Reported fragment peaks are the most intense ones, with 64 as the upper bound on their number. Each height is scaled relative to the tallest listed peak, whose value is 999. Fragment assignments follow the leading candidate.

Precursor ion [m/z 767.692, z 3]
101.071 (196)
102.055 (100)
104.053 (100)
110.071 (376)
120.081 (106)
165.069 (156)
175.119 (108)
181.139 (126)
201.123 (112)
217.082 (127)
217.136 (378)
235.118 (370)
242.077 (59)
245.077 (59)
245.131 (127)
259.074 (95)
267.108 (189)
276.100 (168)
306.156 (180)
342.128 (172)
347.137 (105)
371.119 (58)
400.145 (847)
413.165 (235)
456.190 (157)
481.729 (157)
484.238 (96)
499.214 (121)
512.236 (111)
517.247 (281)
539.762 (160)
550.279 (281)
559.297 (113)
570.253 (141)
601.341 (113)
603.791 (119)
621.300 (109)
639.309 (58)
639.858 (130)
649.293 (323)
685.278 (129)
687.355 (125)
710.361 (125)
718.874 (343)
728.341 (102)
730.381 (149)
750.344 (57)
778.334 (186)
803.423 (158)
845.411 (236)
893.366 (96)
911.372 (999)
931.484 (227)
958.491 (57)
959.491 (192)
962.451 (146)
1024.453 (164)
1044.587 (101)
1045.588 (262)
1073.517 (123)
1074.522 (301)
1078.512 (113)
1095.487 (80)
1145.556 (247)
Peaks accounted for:
* 400.145 = y3 +HED
* 499.214 = y4 +V
* 570.253 = y5 +A
* 685.278 = y6 +D
* 911.372 = y8 +PE
* 456.190 = y8^2
* 1024.453 = y9 +I
* 1095.487 = y10 +A
* 245.131 = b2 +ML
* 550.279 = b5 +PHA
* 803.423 = b8 +PGV
* 931.484 = b9 +Q
* 1078.512 = b10 +M[Oxidation]
* 539.762 = b10^2
* 603.791 = b11^2 +Q
* 639.309 = b12^2 +A
* 245.077 = y2-H2O
* 893.366 = y8-H2O
* 217.136 = a2
* 235.118 = internal PH
* 267.108 = internal HE
* 276.100 = internal QM[Oxidation]
* 306.156 = internal PHA
* 342.128 = internal PED
* 347.137 = internal M[Oxidation]QA
* 413.165 = internal PEDA
* 512.236 = internal PEDAV
* 559.297 = internal PHAPGV
* 649.293 = internal PEDAVH
* 101.071 = immonium Q
* 102.055 = immonium E
* 104.053 = immonium M
* 110.071 = immonium H
Proposed peptide: MLPHAPGVQM[Oxidation]QAIPEDAVHED [0.99]
Neutral mass: 2300.054 Da
Order taken from the database: M1-L2, P3-A5, P6-V8, P14-E15, H19-D21

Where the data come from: The sample originates from Homo sapiens. Experimental condition: material: T lymphocyte nuclei; extract: TiO2 phosphopeptide enrichment; silac mix: resting vs IL-2 stimulated 5 min. Fragmentation type: HCD.